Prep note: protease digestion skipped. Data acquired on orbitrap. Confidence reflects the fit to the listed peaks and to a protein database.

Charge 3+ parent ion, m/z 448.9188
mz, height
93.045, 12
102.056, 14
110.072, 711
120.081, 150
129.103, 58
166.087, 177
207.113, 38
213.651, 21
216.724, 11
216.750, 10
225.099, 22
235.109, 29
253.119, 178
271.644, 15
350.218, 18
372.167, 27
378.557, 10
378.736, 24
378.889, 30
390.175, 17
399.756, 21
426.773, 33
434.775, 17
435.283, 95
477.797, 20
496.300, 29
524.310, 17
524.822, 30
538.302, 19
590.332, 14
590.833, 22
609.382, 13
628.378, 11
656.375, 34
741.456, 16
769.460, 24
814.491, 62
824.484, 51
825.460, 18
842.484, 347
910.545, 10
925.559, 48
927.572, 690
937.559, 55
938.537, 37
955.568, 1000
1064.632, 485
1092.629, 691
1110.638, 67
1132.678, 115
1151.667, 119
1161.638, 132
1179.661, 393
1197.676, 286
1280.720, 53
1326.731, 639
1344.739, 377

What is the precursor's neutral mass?
1343.735 Da; that is (m/z − 1.00728) times 3.

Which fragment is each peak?
imm(E) at 102.056 | imm(H) at 110.072 | imm(F) at 120.081 | y1 at 166.087 | b3^2+ at 213.651 | int HS at 225.099 | y2-H2O at 235.109 | y2 at 253.119 | y3-H2O at 372.167 | y3 at 390.175 | b4-NH3 at 496.300 | b9-NH3^2+ at 538.302 | b10^2+ at 590.332 | b5-NH3 at 609.382 | a7 at 814.491 | b7-NH3 at 825.460 | b7 at 842.484 | a8 at 927.572 | b8-H2O at 937.559 | b8-NH3 at 938.537 | b8 at 955.568 | a9 at 1064.632 | b9 at 1092.629 | a10 at 1151.667 | b10 at 1179.661 | parent at 1344.739

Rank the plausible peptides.
RLRSLESLHSF 0.99

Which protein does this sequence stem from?
Plectin (PLEC, Q15149), residues 748 to 758.